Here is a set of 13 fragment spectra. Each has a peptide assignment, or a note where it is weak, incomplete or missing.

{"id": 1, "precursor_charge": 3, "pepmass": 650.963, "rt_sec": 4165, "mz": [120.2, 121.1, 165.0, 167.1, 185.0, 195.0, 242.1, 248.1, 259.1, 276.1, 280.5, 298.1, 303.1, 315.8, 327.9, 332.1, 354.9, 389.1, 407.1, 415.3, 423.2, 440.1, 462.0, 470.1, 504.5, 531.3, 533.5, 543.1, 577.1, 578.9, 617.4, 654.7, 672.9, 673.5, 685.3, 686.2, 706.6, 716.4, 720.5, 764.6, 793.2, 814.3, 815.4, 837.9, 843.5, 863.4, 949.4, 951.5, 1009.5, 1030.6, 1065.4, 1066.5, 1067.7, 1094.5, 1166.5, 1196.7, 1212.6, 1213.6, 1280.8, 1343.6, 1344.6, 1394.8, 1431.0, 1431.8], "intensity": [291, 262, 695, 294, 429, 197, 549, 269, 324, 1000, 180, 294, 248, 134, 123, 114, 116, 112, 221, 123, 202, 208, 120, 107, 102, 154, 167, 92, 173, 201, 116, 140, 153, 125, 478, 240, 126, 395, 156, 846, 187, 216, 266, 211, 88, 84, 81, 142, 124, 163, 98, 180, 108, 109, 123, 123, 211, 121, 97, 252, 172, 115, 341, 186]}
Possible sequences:
* FQFPSMFGGHEGSTHAGR selected as M+1	0.99
Mods: none
Calculated mass: 1948.8639 Da
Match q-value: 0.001
Protein: Clusterin (clu, A0A8M1PBT2)
Order not shown by the fragments: F1-Q2, P4-S5, G12-T14, A16-R18
What each peak is: y(3) +AGR (303.1) | y(4) +H (440.1) | y(7) +GST (685.3) | y(8) +E (814.3) | y(9) +H (951.5) | y(11) +GG (1065.4) | y(11)^2 (533.5) | y(12) +F (1212.6) | y(13) +M (1343.6) | y(15)^2 +PS (764.6) | y(16)^2 +F (837.9) | b(2) +FQ (276.1) | b(3) +F (423.2) | b(2)-NH3 (259.1) | b(15)-H2O^2 (815.4) | a(2) (248.1) | y(7) iso1 (686.2) | y(12) iso1 (1213.6) | y(13) iso1 (1344.6)

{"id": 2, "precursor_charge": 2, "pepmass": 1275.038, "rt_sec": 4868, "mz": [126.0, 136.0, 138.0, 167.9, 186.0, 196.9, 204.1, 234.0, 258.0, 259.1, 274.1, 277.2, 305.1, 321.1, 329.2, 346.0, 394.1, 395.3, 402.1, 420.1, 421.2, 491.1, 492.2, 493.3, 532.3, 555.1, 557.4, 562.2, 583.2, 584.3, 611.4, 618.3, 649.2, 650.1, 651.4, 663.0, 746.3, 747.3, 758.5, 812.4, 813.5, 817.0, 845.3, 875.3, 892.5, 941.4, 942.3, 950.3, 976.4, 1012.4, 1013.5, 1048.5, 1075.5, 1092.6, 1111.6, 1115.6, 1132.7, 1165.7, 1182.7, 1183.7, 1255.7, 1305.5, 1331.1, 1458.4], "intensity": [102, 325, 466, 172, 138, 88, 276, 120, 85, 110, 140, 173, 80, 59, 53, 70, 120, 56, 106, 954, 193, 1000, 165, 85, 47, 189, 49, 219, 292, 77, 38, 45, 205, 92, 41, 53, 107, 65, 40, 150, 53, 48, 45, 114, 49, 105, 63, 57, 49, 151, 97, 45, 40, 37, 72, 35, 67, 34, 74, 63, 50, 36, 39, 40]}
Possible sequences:
* (+42.01)-VYDYYETDEFAVAEYSAPC(+57.02)SK	0.90
Mods: acetylation on the N-terminus and carbamidomethylation on C19
Calculated mass: 2548.0628 Da
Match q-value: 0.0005
Protein: Alpha-2-macroglobulin (A2M, Q7SIH1)
Order not shown by the fragments: V1-Y2, D8-V12, S20-K21
What each peak is: y(2) +SK (234.0) | y(3) +C(+57.02) (394.1) | y(4) +P (491.1) | y(5) +A (562.2) | y(6) +S (649.2) | y(7) +Y (812.4) | y(8) +E (941.4) | y(9) +A (1012.4) | b(2) +(+42.01)-VY (305.1) | b(3) +D (420.1) | b(4) +Y (583.2) | b(5) +Y (746.3) | b(6) +E (875.3) | b(7) +T (976.4) | b(3)-H2O (402.1) | a(2) (277.2) | a(4) (555.1) | imm. Y (136.0) | b(3) iso1 (421.2) | y(4) iso1 (492.2) | b(4) iso1 (584.3) | y(6) iso1 (650.1) | b(5) iso1 (747.3) | y(7) iso1 (813.5) | y(8) iso1 (942.3) | y(9) iso1 (1013.5)

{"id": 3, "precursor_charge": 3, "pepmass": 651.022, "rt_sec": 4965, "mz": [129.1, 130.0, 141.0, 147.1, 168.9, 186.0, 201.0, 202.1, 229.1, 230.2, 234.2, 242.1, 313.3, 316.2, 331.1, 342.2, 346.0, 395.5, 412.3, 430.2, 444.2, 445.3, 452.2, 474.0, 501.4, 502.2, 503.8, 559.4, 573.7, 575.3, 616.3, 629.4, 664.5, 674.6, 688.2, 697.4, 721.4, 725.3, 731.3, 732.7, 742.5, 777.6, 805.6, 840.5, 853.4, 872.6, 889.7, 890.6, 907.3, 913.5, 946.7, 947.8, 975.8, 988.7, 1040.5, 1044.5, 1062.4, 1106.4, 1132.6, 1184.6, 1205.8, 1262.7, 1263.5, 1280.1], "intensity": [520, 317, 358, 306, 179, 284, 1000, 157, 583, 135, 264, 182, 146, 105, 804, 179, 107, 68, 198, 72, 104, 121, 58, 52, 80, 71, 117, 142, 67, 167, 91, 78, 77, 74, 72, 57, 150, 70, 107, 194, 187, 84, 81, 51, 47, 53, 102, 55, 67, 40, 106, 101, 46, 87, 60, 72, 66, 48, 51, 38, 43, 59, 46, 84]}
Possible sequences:
* DLLFKDSADGFLK(+57.02)IPSK	0.75
What each peak is: y(1) +K (147.1) | y(2) +S (234.2) | y(3) +P (331.1) | y(4) +I (444.2) | y(5) +K(+57.02) (629.4) | y(6) +L (742.5) | y(7) +F (889.7) | y(7)^2 (445.3) | y(8)^2 +G (474.0) | y(8)^3 (316.2) | y(10) +AD (1132.6) | y(14)^2 (805.6) | y(15)^3 +L (575.3) | b(2) +DL (229.1) | b(3) +L (342.2) | b(10) (1062.4) | y(1)-H2O (129.1) | y(3)-H2O (313.3) | a(2) (201.0)

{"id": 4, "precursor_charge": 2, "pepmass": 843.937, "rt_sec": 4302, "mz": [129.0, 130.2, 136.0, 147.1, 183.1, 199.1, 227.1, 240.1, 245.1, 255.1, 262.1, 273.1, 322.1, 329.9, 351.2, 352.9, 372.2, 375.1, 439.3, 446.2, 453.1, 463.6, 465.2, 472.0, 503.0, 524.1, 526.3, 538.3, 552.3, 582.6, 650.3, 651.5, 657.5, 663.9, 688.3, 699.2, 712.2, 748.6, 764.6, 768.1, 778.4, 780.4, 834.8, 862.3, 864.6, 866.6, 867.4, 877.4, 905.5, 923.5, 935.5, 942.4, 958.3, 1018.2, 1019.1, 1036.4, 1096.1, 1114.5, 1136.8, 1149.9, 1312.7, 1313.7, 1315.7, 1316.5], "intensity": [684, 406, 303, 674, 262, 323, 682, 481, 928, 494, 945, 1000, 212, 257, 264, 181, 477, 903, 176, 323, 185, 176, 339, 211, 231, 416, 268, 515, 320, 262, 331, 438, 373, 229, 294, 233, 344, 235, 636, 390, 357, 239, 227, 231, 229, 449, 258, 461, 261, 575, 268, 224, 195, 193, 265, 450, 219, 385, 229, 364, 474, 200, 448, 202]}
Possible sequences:
* (+42.01)-TEVSNNHVLIYLDK	0.90
Mods: acetylation on the N-terminus
Calculated mass: 1685.8625 Da
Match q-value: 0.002
Protein: Alpha-2-macroglobulin (A2M, Q7SIH1)
Order not shown by the fragments: T1-E2, S4-N5, N6-V8
What each peak is: y(1) +K (147.1) | y(2) +D (262.1) | y(3) +L (375.1) | y(4) +Y (538.3) | y(5) +I (651.5) | y(6) +L (764.6) | y(9) +NHV (1114.5) | y(11) +SN (1315.7) | b(2) +(+42.01)-TE (273.1) | b(3) +V (372.2) | b(8) (923.5) | b(9) +L (1036.4) | b(11) +IY (1312.7) | y(1)-H2O (129.0) | b(2)-H2O (255.1) | b(8)-H2O (905.5) | a(2) (245.1) | parent-H2O^2 (834.8) | imm. Y (136.0) | b(11) iso1 (1313.7) | y(11) iso1 (1316.5)

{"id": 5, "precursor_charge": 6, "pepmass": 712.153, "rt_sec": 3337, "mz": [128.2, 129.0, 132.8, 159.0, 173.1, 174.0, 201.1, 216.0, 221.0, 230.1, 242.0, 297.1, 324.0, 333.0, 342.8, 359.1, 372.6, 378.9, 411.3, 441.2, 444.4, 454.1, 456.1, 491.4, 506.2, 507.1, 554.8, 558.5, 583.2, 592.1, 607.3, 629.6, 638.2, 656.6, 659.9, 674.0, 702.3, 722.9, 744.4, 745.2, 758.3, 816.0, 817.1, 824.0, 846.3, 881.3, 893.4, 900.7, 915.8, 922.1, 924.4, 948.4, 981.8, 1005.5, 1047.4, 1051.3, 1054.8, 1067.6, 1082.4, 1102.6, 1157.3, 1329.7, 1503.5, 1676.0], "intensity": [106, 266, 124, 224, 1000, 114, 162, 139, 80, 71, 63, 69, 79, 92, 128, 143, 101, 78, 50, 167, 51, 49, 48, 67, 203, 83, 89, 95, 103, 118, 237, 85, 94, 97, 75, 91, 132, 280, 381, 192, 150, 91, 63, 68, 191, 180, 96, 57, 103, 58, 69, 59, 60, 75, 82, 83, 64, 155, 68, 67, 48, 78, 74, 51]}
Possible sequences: unknown

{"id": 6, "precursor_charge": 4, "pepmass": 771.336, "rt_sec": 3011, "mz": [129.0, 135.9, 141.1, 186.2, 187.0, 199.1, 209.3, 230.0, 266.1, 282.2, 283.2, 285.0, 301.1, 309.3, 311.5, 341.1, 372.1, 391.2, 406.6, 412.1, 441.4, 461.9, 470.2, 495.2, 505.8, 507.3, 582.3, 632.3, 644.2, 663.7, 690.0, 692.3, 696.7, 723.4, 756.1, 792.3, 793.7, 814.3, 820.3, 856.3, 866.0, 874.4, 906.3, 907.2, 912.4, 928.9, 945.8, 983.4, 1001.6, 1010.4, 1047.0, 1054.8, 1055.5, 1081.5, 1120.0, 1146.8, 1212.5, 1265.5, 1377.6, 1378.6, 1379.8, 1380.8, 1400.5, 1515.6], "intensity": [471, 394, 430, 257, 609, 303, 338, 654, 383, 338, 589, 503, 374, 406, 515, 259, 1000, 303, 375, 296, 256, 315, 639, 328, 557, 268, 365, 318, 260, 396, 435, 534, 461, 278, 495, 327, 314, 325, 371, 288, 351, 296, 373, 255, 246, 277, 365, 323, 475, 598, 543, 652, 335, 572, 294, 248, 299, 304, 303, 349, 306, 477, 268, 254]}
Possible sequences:
* ADNALSSTDVSMYPNHPC(+57.02)SKDVC(+57.02)ENGGR selected as M+1	0.85
Mods: carbamidomethylation on C18 and carbamidomethylation on C23
Calculated mass: 3080.3022 Da
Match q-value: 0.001
Protein: Agrin (agrn, A0A8M9PKT2)
Order not shown by the fragments: A1-D2, L5-V10, S11-M12, Y13-N15, P17-K20, D21-V22, C23-R28
What each peak is: y(6) (692.3) | y(8) +DV (906.3) | y(12) (1378.6) | y(12)^2 (690.0) | y(13) +H (1515.6) | y(16)^2 +YPN (945.8) | y(18)^2 +SM (1054.8) | b(2) +AD (187.0) | b(3) +N (301.1) | b(4) +A (372.1) | imm. Y (135.9) | y(8) iso1 (907.2)

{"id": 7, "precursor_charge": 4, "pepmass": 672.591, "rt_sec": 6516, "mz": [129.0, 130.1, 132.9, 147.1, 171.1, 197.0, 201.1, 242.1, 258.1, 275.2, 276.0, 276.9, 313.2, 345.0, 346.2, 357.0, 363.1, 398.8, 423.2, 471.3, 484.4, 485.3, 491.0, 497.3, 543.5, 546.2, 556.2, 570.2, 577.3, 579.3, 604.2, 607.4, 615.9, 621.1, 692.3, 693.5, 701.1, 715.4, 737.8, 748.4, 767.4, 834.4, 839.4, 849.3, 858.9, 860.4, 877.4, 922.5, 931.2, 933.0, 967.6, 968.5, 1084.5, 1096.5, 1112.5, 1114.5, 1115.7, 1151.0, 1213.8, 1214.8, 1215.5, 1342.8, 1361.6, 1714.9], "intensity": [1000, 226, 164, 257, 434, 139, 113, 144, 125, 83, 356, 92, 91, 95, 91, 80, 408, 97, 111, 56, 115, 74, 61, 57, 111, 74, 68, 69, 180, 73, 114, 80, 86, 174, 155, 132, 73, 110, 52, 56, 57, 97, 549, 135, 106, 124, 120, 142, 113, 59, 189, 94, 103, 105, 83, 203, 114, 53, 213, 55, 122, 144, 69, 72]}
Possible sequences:
* LGAC(+57.02)N(+0.98)NTLKQLMEVFKFDTISEK	0.40
* LGAC(+57.02)NN(+0.98)TLKQLMEVFKFDTISEK	0.30
* LGAC(+57.02)NNTLKQ(+0.98)LMEVFKFDTISEK	0.25
Protein: Antithrombin-III (SERPINC1, P41361)
What each peak is, assuming the first: y(1) +K (147.1) | y(2) +E (276.0) | y(3) +S (363.1) | y(5) +TI (577.3) | y(6) +D (692.3) | y(7) +F (839.4) | y(8) +K (967.6) | y(8)^2 (484.4) | y(9) +F (1114.5) | y(10) +V (1213.8) | y(10)^2 (607.4) | y(11) +E (1342.8) | y(14) +QLM (1714.9) | y(22)^3 (858.9) | b(2) +LG (171.1) | b(3) +A (242.1) | b(8)^2 (423.2) | y(1)-H2O (129.0) | y(2)-H2O (258.1) | y(3)-H2O (345.0) | y(9)-H2O (1096.5) | b(7)-NH3 (715.4) | b(10)-NH3 (1084.5) | y(8) iso1 (968.5) | y(10) iso1 (1214.8)

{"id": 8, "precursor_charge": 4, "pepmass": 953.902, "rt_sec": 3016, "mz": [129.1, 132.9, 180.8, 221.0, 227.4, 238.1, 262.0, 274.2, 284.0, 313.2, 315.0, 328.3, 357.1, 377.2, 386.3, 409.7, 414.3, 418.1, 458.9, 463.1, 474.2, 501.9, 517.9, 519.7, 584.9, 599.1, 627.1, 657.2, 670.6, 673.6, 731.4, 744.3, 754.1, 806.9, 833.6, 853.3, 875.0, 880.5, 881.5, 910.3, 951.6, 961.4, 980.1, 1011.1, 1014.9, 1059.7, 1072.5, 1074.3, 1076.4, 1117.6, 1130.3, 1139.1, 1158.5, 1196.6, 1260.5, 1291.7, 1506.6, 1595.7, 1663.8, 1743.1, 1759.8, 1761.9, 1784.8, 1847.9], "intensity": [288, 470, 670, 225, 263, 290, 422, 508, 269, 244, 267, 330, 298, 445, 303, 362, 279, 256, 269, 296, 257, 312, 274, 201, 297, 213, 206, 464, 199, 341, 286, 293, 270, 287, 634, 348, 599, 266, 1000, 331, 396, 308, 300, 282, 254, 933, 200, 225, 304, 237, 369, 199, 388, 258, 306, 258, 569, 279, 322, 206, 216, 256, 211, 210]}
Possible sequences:
* C(+57.02)TDPKFQGPTC(+57.02)EIC(+57.02)PTC(+57.02)PGVC(+57.02)TEHKEC(+57.02)VQC(+57.02)R selected as M+1	0.90
Mods: carbamidomethylation on C1, carbamidomethylation on C11, carbamidomethylation on C14, carbamidomethylation on C17, carbamidomethylation on C21, carbamidomethylation on C27 and carbamidomethylation on C30
Calculated mass: 3810.5809 Da
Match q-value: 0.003
Protein: Integrin beta (itgb1a, A0A8M6YW86)
Order not shown by the fragments: C1-T2, K5-C11, E12-C14, T16-C17, P18-V20, C21-V28, Q29-R31
What each peak is: y(3) +QC(+57.02)R (463.1) | y(11) (1506.6) | y(14) +PGV (1759.8) | y(14)^2 (880.5) | y(16)^2 +TC(+57.02) (1011.1) | y(17)^2 +P (1059.7) | y(20)^2 +EIC(+57.02) (1260.5) | b(2) +C(+57.02)T (262.0) | b(3) +D (377.2) | b(4) +P (474.2) | b(6)-H2O (731.4) | a(1) (132.9) | y(11)^2 or y(18)-H2O^3 (754.1)

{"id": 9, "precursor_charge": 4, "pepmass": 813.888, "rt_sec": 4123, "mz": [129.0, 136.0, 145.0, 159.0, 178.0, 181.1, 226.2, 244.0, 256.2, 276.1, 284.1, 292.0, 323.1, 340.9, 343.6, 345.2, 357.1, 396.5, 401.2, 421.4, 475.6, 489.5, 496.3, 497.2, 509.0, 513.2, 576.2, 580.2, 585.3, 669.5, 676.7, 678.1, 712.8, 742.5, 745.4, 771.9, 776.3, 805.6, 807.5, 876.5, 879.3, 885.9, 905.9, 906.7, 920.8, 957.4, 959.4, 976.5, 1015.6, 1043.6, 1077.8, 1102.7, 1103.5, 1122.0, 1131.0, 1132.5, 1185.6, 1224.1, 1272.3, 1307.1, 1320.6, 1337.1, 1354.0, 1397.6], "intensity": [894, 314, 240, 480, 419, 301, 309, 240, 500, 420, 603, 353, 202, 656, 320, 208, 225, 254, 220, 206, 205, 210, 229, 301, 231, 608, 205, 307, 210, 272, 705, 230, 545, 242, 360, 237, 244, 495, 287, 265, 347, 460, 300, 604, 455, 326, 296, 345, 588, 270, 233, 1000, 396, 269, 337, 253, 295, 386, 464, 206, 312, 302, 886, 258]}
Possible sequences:
* SGFQC(+57.02)QPWSAQYPHSHHLSPIEYPQLR selected as M+2	0.90
Mods: carbamidomethylation on C5
Calculated mass: 3249.5203 Da
Protein: Receptor tyrosine kinase-like orphan receptor 2 (ror2, E7FCE4)
Order not shown by the fragments: S1-C5, P7-W8, S9-Y12, P13-L18, P20-I21, P24-R27
What each peak is: y(4) (513.2) | y(5) +Y (676.7) | y(6) +E (805.6) | y(8) +PI (1015.6) | y(9) +S (1102.7) | y(15)^2 (905.9) | y(19)^2 (1131.0) | y(21)^2 +PW (1272.3) | b(5) (580.2) | b(10)-NH3 (1132.5) | b(2) or y(2)^2 (145.0) | b(8)^2 or y(4)-NH3 (496.3) | imm. Y (136.0) | imm. W (159.0)

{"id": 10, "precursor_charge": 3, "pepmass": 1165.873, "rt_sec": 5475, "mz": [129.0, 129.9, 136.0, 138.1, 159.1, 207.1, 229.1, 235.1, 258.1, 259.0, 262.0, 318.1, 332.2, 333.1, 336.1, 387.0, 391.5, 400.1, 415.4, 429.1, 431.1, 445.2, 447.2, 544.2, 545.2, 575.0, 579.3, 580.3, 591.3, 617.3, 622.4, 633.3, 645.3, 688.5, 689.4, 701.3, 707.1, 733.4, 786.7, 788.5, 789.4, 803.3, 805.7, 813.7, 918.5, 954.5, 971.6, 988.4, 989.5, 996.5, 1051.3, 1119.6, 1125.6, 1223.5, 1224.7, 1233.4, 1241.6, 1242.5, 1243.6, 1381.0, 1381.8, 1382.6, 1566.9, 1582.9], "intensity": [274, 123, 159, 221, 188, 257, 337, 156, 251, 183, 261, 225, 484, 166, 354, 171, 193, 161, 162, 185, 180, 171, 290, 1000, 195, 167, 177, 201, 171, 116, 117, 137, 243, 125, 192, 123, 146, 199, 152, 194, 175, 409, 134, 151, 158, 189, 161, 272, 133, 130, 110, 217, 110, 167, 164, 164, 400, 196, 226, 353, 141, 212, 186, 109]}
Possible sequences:
* SFTAGDGNTYKVPMMSQLSVFNMGQASTPDGQK selected as M+1	0.99
Mods: none
Calculated mass: 3493.5952 Da
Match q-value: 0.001
Protein: Glia-derived nexin isoform X1 (serpine2, A0AC58HAD0)
Order not shown by the fragments: S1-F2, A4-D6, G7-V12, P13-F21, G24-Q25, Q32-K33
What each peak is: y(2)^2 +QK (138.1) | y(3) +G (332.2) | y(4) +D (447.2) | y(5) +P (544.2) | y(6) +T (645.3) | y(8) +AS (803.3) | y(10) +GQ (988.4) | y(11) +M (1119.6) | y(12) +N (1233.4) | y(12)^2 (617.3) | b(2) +SF (235.1) | b(3) +T (336.1) | b(6) +AGD (579.3) | b(12) (1241.6) | b(26)^2 (1382.6) | y(1)-H2O (129.0) | y(2)-NH3 (258.1) | y(4)-H2O (429.1) | b(3)-H2O (318.1) | b(10)-H2O (996.5) | b(12)-H2O (1223.5) | a(2) (207.1) | imm. Y (136.0) | y(5) iso1 (545.2) | y(10) iso1 (989.5) | b(12) iso1 (1242.5)

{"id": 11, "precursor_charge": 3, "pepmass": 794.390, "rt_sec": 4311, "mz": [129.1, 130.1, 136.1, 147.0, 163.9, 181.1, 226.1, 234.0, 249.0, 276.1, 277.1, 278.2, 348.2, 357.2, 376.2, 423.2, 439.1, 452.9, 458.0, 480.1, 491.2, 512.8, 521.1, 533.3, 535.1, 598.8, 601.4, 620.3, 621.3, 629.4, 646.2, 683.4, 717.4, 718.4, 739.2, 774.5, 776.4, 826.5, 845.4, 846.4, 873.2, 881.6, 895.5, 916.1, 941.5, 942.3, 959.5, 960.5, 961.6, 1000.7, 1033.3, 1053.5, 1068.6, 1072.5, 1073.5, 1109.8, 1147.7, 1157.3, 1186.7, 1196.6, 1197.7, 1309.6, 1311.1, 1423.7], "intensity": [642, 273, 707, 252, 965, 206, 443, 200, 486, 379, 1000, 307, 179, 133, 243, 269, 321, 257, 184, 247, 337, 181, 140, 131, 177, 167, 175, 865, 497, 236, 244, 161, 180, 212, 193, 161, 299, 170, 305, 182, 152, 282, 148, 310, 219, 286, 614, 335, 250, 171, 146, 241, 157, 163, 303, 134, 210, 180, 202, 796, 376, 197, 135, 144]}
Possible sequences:
* (+26.02)-HLVDEPQNLIKQNC(+57.02)DQFEK	0.85
Mods: an acetaldehyde adduct on the N-terminus and carbamidomethylation on C14
Calculated mass: 2380.1481 Da
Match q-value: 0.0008
Protein: Albumin (ALB, P02769)
Order not shown by the fragments: K11-D15
What each peak is: y(1) +K (147.0) | y(2) +E (276.1) | y(3) +F (423.2) | y(9) (1196.6) | y(9)^2 (598.8) | y(10) +I (1309.6) | y(14)^2 (881.6) | b(1) +(+26.02)-H (163.9) | b(2) +L (277.1) | b(3) +V (376.2) | b(4) +D (491.2) | b(5) +E (620.3) | b(6) +P (717.4) | b(7) +Q (845.4) | b(8) +N (959.5) | b(9) +L (1072.5) | b(15)^2 (916.1) | y(1)-H2O (129.1) | y(4)-H2O (533.3) | b(8)-H2O (941.5) | b(8)-NH3 (942.3) | b(12)-H2O (1423.7) | a(1) (136.1) | a(2) (249.0) | a(3) (348.2) | b(17)^2 or y(17)^2 (1053.5) | b(7) iso1 (846.4) | b(8) iso1 (960.5) | y(9) iso1 (1197.7)

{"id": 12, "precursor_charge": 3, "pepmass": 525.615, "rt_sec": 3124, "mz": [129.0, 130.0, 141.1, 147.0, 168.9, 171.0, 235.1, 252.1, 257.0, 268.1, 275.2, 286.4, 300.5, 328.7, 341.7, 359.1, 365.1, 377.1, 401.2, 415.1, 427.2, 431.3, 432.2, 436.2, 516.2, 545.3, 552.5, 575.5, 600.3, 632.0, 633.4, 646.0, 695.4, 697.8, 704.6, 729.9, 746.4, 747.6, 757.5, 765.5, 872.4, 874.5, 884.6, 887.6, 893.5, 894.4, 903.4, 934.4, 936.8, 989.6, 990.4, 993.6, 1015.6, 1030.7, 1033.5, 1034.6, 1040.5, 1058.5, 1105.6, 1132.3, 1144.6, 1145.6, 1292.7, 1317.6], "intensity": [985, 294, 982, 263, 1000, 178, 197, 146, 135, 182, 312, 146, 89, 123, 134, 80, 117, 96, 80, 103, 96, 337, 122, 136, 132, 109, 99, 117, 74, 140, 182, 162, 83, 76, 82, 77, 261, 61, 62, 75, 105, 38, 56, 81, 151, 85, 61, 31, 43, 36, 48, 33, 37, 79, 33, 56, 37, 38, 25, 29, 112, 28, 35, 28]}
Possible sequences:
* (+26.02)-AAVYNHFISDGVKK	0.85
Mods: an acetaldehyde adduct on the N-terminus
Calculated mass: 1573.8253 Da
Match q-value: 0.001
Protein: Complement C3 (C3, Q2UVX4)
Order not shown by the fragments: A1-A2, S9-D10, G11-V12
What each peak is: y(1) +K (147.0) | y(2) +K (275.2) | y(4) +GV (431.3) | y(6) +SD (633.4) | y(7) +I (746.4) | y(8) +F (893.5) | y(9) +H (1030.7) | y(9)^2 (516.2) | y(10) +N (1144.6) | b(2) +(+26.02)-AA (168.9) | b(3) +V (268.1) | b(5) +YN (545.3) | b(6)^2 +H (341.7) | b(7)^2 +F (415.1) | y(1)-H2O (129.0) | a(2) (141.1) | y(4) iso1 (432.2) | y(7) iso1 (747.6) | y(8) iso1 (894.4) | y(10) iso1 (1145.6)

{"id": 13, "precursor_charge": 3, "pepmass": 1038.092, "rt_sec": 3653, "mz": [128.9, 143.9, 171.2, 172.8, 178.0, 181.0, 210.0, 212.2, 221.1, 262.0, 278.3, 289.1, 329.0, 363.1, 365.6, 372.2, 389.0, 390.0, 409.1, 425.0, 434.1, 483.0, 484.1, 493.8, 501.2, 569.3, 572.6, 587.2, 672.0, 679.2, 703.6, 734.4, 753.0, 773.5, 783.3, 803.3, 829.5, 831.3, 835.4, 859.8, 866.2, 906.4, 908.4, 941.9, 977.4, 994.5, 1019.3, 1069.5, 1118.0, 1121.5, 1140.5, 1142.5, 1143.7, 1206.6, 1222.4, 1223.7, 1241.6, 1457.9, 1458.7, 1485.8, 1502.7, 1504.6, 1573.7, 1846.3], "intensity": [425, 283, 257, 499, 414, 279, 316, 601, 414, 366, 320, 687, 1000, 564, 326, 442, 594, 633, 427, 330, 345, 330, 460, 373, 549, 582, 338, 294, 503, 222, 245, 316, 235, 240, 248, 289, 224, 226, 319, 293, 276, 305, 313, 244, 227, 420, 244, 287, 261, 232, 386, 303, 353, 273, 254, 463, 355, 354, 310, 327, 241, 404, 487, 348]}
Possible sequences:
* EC(+57.02)GATQTEC(+57.02)TQC(+57.02)LDSETFSATFSHTDK selected as M+1	0.90
Mods: carbamidomethylation on C2, carbamidomethylation on C9 and carbamidomethylation on C12
Calculated mass: 3110.2539 Da
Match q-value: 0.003
Protein: Nerve growth factor receptor a (TNFR superfamily, member 16) (ngfra, E7FGW0)
Order not shown by the fragments: E1-C2, G3-E8, C9-D14, S15-E16, F18-S19, S23-H24, T25-K27
What each peak is: y(3) +TDK (363.1) | y(5) +SH (587.2) | y(6) +F (734.4) | y(7) +T (835.4) | y(8) +A (906.4) | y(10) +FS (1140.5) | y(11) +T (1241.6) | y(13) +SE (1457.9) | y(19)^2 (1118.0) | y(25)^3 (941.9) | b(5)-H2O (501.2) | b(9)-H2O (1019.3) | b(10)-NH3 (1121.5) | b(17)-H2O^2 (977.4) | y(2) or a(2) (262.0) | y(13) iso1 (1458.7)

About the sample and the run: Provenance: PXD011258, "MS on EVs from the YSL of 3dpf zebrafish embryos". The material is from Danio rerio. For digestion, trypsin was used. Spectra were recorded on LTQ Orbitrap using HCD fragmentation. Fragment masses are of low resolution, good to about 0.5 m/z.